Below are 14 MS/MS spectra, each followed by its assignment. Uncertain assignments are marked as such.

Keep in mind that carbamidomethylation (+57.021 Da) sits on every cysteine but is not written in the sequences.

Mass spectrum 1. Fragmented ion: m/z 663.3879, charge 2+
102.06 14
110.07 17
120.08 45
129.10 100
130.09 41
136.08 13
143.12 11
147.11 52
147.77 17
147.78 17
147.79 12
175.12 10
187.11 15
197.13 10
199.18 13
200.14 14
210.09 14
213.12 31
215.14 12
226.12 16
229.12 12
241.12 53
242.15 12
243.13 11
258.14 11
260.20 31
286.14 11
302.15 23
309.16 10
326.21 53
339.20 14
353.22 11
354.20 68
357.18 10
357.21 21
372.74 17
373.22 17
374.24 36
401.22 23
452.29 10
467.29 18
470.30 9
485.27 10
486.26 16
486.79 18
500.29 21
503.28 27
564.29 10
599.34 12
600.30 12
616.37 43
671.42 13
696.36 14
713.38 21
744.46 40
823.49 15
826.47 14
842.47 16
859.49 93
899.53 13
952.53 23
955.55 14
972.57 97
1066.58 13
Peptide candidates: unassigned
Observed mass: 1324.761 Da

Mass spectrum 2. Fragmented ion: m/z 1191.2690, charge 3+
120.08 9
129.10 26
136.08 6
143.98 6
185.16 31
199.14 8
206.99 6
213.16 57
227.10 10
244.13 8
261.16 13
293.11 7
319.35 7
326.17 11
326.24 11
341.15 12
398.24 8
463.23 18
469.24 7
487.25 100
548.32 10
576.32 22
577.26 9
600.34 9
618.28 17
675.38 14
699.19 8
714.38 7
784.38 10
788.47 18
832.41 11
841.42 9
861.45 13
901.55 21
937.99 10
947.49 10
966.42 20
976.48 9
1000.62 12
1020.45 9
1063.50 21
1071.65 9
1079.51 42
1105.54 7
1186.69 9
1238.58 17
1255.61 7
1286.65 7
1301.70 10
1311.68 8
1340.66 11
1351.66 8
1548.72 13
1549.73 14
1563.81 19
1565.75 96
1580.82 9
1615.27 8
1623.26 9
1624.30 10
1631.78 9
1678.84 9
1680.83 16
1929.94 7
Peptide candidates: {"VILPLDHIVADDFN(+0.98)KN(+0.98)SIPEYIDSFNIPENK": "70%", "VILPLDHIVADDFN(+0.98)KNSIPEYIDSFNIPENK selected as M+1": "25%", "VILPLDHIVADDFNKN(+0.98)SIPEYIDSFNIPENK selected as M+1": "5%"}
Deamidation and a 13C precursor both add about 1 Da.
Observed mass: 3570.785 Da
Fragment assignments for the first candidate:
y2	261.16
y4	487.25
y4²⁺	244.13
y5	600.34
y6	714.38
y7	861.45
y9	1063.50
y13	1565.75
y14	1678.84
b2	213.16
b3	326.24
b7	788.47
b8	901.55
b9	1000.62
b10	1071.65
b11	1186.69
b12	1301.70
b14	1563.81
b17²⁺	947.49
y1-H2O	129.10
y4-H2O	469.24
y13-NH3	1548.72
y28-NH3²⁺	1615.27
a2	185.16
internal PE	227.10
internal EY	293.11
internal PLD	326.17
internal PEN	341.15
internal PLDH	463.23
internal PLDHI	576.32
internal PEYID	618.28
internal PLDHIV	675.38
immonium F	120.08
immonium Y	136.08
y13-NH3 13C	1549.73

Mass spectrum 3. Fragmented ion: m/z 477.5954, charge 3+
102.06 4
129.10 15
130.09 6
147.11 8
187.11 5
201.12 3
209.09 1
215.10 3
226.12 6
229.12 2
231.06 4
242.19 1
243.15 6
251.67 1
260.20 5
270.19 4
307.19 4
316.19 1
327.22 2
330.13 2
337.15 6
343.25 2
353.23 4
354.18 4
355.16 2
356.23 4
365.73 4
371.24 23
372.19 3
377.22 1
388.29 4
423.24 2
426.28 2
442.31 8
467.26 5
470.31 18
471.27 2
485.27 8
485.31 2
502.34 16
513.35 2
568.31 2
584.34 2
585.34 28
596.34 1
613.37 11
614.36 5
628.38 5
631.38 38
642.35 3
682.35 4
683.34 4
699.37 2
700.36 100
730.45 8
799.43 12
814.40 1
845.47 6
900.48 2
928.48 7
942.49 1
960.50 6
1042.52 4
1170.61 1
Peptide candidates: {"RITVDDVENKIK selected as M+1": "90%"}
Calculated mass: 1428.7936 Da
Observed mass: 1429.764 Da (M+1 peak)
Fragment assignments:
y1	147.11
y2	260.20
y3	388.29
y4	502.34
y4²⁺	251.67
y5	631.38
y5²⁺	316.19
y6	730.45
y6²⁺	365.73
y7	845.47
y7²⁺	423.24
y8	960.50
b2	270.19
b3	371.24
b4	470.31
b5	585.34
b6	700.36
b7	799.43
b8	928.48
b9	1042.52
b10	1170.61
b11²⁺	642.35
y1-H2O	129.10
y1-NH3	130.09
y2-H2O	242.19
y4-NH3	485.31
y5-H2O	613.37
y5-NH3	614.36
y5-H2O²⁺	307.19
y8-H2O	942.49
b3-H2O	353.23
b5-NH3	568.31
b6-H2O	682.35
b6-NH3	683.34
a3	343.25
a4	442.31
a8	900.48
prec-H2O³⁺	471.27
internal VD-CO	187.11
internal TV	201.12
internal VD	215.10
internal VE	229.12
internal DD	231.06
internal NK	243.15
internal VDD	330.13
internal ENK-H2O	354.18
internal NKI	356.23
internal ENK	372.19
internal ENKI	485.27
immonium E	102.06

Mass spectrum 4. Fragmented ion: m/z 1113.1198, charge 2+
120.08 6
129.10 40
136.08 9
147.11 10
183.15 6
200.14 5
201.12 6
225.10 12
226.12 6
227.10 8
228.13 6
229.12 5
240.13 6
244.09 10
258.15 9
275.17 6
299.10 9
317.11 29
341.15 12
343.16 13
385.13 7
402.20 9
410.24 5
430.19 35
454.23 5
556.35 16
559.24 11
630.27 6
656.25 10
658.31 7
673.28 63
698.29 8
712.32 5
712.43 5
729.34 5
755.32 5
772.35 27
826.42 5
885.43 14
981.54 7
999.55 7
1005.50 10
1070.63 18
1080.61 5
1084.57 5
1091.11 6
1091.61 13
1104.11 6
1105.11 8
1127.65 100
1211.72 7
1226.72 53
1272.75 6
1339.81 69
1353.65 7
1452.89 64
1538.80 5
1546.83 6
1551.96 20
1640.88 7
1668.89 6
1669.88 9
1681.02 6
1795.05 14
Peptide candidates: unidentified
Observed mass: 2224.225 Da

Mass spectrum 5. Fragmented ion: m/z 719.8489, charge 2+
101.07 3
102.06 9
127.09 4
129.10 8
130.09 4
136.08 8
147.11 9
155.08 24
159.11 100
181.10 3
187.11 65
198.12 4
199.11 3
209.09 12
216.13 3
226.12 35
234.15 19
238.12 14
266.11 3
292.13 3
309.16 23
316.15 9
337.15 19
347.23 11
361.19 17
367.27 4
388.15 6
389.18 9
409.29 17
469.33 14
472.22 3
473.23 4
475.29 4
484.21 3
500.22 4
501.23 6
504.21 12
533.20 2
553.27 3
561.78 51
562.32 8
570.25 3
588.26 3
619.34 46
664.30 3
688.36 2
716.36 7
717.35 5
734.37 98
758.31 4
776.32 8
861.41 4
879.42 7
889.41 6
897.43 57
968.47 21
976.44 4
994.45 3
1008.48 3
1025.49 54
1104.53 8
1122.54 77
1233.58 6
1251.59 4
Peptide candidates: {"SVEPGAYN(+0.98)GSQLSK selected as M+1": "99%"}
Calculated mass: 1436.6783 Da
Observed mass: 1437.683 Da (M+1 peak)
Fragment assignments:
y1	147.11
y2	234.15
y3	347.23
y4	475.29
y5	562.32
y6	619.34
y7	734.37
y8	897.43
y9	968.47
y10	1025.49
y11	1122.54
y11²⁺	561.78
y12	1251.59
b2	187.11
b3	316.15
y1-H2O	129.10
y1-NH3	130.09
y2-H2O	216.13
y7-H2O	716.36
y7-NH3	717.35
y8-H2O	879.42
y11-H2O	1104.53
y12-H2O	1233.58
a2	159.11
internal PG-CO	127.09
internal PG	155.08
internal PGA	226.12
internal GAY	292.13
internal N(+0.98)GSQ	388.15
internal PGAY	389.18
internal PGAYN(+0.98)	504.21
immonium Q	101.07
immonium E	102.06
immonium Y	136.08

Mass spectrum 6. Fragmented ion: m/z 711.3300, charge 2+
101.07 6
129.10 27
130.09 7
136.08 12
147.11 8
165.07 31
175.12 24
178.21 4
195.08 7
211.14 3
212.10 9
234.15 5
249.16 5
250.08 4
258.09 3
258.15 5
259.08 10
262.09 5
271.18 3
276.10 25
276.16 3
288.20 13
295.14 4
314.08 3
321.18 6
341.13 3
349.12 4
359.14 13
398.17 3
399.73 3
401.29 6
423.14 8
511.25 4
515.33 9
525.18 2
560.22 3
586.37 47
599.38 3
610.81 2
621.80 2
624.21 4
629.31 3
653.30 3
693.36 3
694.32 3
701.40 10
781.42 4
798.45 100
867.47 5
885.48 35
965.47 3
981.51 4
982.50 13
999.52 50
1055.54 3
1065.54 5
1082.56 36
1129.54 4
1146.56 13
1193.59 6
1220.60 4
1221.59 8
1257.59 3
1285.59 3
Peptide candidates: {"M(+15.99)QM(+15.99)NSPDANIIR": "99%"}
Calculated mass: 1420.6439 Da
Observed mass: 1420.645 Da
Fragment assignments:
y1	175.12
y2	288.20
y3	401.29
y4	515.33
y5	586.37
y6	701.40
y7	798.45
y7²⁺	399.73
y8	885.48
y9	999.52
y10	1146.56
b2	276.10
b3	423.14
b5	624.21
y2-NH3	271.18
y7-NH3	781.42
y8-H2O	867.47
y9-H2O	981.51
y9-NH3	982.50
y10-CH4SO	1082.56
y10-NH3	1129.54
y11-NH3	1257.59
b2-CH4SO	212.10
b2-H2O	258.09
b2-NH3	259.08
b3-CH4SO	359.14
b5-CH4SO	560.22
internal M(+15.99)N	262.09
internal M(+15.99)NS	349.12
internal PDAN	398.17
internal PDANI	511.25
immonium Q	101.07

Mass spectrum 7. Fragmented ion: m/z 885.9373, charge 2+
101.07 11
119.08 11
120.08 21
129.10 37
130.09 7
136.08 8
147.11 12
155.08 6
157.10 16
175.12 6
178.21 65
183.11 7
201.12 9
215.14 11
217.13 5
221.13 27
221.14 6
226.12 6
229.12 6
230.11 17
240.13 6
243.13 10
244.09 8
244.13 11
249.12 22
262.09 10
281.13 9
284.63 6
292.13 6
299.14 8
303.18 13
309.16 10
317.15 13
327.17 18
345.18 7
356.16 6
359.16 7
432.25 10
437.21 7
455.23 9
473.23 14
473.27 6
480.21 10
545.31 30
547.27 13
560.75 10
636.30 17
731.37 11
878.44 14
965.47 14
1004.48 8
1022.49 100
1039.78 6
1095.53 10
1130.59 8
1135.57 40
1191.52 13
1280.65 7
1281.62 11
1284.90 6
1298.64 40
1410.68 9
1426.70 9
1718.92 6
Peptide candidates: {"(+42.01)-ISTQ(+0.98)YIGSFADLEAGR": "55%", "(+42.01)-ISTQYIGSFADLEAGR selected as M+1": "35%"}
Deamidation and a 13C precursor both add about 1 Da.
Observed mass: 1769.860 Da
Fragment assignments for the first candidate:
y1	175.12
y3	303.18
y5	545.31
y7	731.37
y8	878.44
y9	965.47
y10	1022.49
y11	1135.57
y12	1298.64
b2	243.13
y10-H2O	1004.48
y12-NH3	1281.62
a2	215.14
internal DL-CO	201.12
internal DL	229.12
internal GSF	292.13
immonium F	120.08
immonium Y	136.08

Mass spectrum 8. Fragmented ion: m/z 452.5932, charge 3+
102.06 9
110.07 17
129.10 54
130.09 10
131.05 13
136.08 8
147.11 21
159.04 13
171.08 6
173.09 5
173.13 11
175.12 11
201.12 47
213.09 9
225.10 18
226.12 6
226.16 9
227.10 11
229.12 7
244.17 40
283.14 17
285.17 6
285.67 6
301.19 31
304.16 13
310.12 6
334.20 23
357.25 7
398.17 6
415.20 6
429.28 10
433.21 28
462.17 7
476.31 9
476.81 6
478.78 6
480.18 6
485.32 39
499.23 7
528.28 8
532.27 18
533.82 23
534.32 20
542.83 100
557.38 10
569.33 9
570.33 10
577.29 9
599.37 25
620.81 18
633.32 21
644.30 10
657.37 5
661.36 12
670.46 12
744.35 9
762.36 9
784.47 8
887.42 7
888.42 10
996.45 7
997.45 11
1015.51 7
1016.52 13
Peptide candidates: {"(+42.01)-DIDGNKLKKPGK selected as M+1": "85%", "something else": "15%"}
Calculated mass: 1353.7616 Da
Observed mass: 1354.758 Da (M+1 peak)
Fragment assignments:
y1	147.11
y3	301.19
y4	429.28
y5	557.38
y6	670.46
y9²⁺	485.32
y10²⁺	542.83
y11²⁺	599.37
y1-H2O	129.10
y1-NH3	130.09
y9-NH3²⁺	476.81
y10-H2O²⁺	533.82
y10-NH3²⁺	534.32
internal DGNK	415.20

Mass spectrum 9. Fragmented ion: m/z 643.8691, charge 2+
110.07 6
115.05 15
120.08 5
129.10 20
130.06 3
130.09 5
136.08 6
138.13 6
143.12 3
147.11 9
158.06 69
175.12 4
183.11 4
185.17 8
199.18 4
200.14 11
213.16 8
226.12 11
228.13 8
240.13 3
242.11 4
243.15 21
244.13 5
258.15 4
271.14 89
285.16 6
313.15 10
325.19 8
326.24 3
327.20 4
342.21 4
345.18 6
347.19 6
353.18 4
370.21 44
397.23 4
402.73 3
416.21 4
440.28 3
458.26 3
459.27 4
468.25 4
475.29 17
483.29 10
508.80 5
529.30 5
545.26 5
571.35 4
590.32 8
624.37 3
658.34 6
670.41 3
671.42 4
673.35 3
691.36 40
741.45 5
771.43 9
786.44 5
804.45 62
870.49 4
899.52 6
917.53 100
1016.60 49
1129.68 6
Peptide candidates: {"(+42.01)-N(+0.98)IVLITDKAEK": "90%"}
Calculated mass: 1285.7129 Da
Observed mass: 1285.724 Da
Fragment assignments:
y1	147.11
y3	347.19
y4	475.29
y5	590.32
y6	691.36
y7	804.45
y7²⁺	402.73
y8	917.53
y8²⁺	459.27
y9	1016.60
y9²⁺	508.80
y10	1129.68
y1-H2O	129.10
y1-NH3	130.09
y2-H2O	258.15
y4-NH3	458.26
y6-H2O	673.35
y7-H2O	786.44
y8-H2O	899.52
internal IV-CO	185.17
internal KA	200.14
internal IV	213.16
internal DK	244.13
internal IVL	326.24
internal TDK	345.18
internal TDKA	416.21

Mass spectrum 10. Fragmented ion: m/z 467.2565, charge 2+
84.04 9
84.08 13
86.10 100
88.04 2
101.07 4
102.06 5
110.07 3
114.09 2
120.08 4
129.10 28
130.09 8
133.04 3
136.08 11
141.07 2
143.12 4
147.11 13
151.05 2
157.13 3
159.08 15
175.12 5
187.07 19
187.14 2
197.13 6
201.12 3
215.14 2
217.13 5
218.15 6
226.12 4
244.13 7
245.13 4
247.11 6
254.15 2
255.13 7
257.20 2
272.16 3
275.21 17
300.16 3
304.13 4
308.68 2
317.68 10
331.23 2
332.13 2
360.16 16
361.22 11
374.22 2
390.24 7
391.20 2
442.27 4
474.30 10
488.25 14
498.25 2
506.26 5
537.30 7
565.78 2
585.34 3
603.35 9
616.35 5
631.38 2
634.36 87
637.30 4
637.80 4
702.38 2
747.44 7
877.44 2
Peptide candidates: {"N(+0.98)AIPFDKK": "99%"}
Calculated mass: 932.4967 Da
Observed mass: 932.498 Da
Fragment assignments:
y1	147.11
y2	275.21
y3	390.24
y4	537.30
y5	634.36
y5²⁺	317.68
y6	747.44
y6²⁺	374.22
b2	187.07
b3	300.16
y1-H2O	129.10
y1-NH3	130.09
y2-H2O	257.20
y5-H2O	616.35
y5-H2O²⁺	308.68
a1	88.04
a2	159.08
a3	272.16
internal PF-CO	217.13
internal DK	244.13
internal PF	245.13
internal PFD	360.16
internal FDK	391.20
internal PFDK	488.25
immonium K-NH3	84.08
immonium L/I	86.10
immonium F	120.08

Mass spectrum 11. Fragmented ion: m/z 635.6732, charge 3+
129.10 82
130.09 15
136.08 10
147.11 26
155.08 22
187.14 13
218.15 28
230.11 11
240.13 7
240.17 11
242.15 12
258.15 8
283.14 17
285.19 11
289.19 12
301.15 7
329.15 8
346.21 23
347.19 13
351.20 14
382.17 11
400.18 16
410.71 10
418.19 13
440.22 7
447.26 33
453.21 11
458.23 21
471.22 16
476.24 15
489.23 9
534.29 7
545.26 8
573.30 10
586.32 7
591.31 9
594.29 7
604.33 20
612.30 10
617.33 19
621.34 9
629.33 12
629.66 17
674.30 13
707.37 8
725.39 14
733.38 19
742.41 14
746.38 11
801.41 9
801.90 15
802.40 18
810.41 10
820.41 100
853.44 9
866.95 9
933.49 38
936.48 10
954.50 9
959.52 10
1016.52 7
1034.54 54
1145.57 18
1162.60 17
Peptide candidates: no reliable match
Observed mass: 1903.998 Da

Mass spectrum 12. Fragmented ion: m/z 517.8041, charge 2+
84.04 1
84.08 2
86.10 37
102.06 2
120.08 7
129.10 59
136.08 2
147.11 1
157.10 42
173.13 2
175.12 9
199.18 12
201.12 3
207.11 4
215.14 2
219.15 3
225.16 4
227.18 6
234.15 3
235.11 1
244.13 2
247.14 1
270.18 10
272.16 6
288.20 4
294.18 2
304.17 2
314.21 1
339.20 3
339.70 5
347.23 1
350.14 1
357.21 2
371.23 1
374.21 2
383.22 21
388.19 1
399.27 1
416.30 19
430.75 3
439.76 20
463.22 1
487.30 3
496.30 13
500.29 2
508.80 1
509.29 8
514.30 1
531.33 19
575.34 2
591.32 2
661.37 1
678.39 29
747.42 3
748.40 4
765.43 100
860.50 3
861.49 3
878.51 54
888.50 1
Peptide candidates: {"(+42.01)-ILSFDKLR selected as M+1": "90%"}
Calculated mass: 1032.5968 Da
Observed mass: 1033.594 Da (M+1 peak)
Fragment assignments:
y1	175.12
y2	288.20
y3	416.30
y4	531.33
y5	678.39
y5²⁺	339.70
y6	765.43
y6²⁺	383.22
y7	878.51
y7²⁺	439.76
y3-NH3	399.27
y4-NH3	514.30
y5-NH3	661.37
y6-H2O	747.42
y6-NH3	748.40
y6-H2O²⁺	374.21
y7-H2O	860.50
y7-NH3	861.49
y7-H2O²⁺	430.75
prec-NH3²⁺	508.80
internal LS-CO	173.13
internal LS	201.12
internal SF-CO	207.11
internal SF	235.11
internal DK	244.13
internal SFD	350.14
internal DKL	357.21
internal LSFD	463.22
immonium K-NH3	84.08
immonium L/I	86.10
immonium F	120.08
prec-NH3²⁺ 13C	509.29

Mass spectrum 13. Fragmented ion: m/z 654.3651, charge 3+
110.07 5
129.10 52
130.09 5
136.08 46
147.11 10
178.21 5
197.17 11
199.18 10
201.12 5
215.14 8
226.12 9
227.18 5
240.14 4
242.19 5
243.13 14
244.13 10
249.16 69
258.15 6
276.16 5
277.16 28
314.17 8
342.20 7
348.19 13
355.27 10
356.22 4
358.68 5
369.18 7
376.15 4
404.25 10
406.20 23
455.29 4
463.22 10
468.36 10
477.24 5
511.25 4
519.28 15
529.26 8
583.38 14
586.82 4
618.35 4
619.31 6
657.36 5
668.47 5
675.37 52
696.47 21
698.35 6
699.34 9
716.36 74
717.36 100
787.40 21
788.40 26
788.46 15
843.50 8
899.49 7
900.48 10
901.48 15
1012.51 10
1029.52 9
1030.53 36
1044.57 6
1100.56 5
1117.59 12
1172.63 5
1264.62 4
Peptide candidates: {"KLIIDIM(+15.99)SNQIGVDKEK selected as M+1": "99%"}
Calculated mass: 1959.0711 Da
Observed mass: 1960.073 Da (M+1 peak)
Fragment assignments:
y1	147.11
y2	276.16
y3	404.25
y4	519.28
y5	618.35
y6	675.37
y7	788.46
y10	1117.59
y11	1264.62
b2	242.19
b3	355.27
b4	468.36
b5	583.38
b6	696.47
b7	843.50
b9	1044.57
b10	1172.63
b10²⁺	586.82
y1-H2O	129.10
y1-NH3	130.09
y2-H2O	258.15
y6-H2O	657.36
y8-NH3	899.49
y10-NH3	1100.56
a6	668.47
internal IID	342.20
internal DIM(+15.99)	376.15
internal LIID	455.29
y8-NH3 13C	900.48

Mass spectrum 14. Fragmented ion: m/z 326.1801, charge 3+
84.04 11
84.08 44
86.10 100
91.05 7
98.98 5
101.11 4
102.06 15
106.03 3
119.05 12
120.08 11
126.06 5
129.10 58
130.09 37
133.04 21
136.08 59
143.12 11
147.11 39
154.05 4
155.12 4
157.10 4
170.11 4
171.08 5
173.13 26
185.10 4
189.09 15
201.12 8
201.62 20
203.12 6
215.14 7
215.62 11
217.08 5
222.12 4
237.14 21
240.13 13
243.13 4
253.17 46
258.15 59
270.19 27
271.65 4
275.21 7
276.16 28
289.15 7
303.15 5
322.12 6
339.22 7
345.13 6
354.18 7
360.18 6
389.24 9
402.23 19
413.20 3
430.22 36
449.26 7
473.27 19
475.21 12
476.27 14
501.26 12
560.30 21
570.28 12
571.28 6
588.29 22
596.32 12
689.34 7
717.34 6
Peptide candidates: {"EKKN(+0.98)SLEK": "90%"}
Calculated mass: 975.5237 Da
Observed mass: 975.518 Da
Fragment assignments:
y1	147.11
y2	276.16
y3	389.24
y4	476.27
b2	258.15
b5	588.29
y1-H2O	129.10
y1-NH3	130.09
b2-H2O	240.13
b5-H2O	570.28
b5-NH3	571.28
a1	102.06
a5	560.30
immonium E-H2O	84.04
immonium K-NH3	84.08
immonium L/I	86.10
immonium K	101.11

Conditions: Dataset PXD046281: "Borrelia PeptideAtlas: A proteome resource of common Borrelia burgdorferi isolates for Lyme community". Taxon: Borreliella burgdorferi. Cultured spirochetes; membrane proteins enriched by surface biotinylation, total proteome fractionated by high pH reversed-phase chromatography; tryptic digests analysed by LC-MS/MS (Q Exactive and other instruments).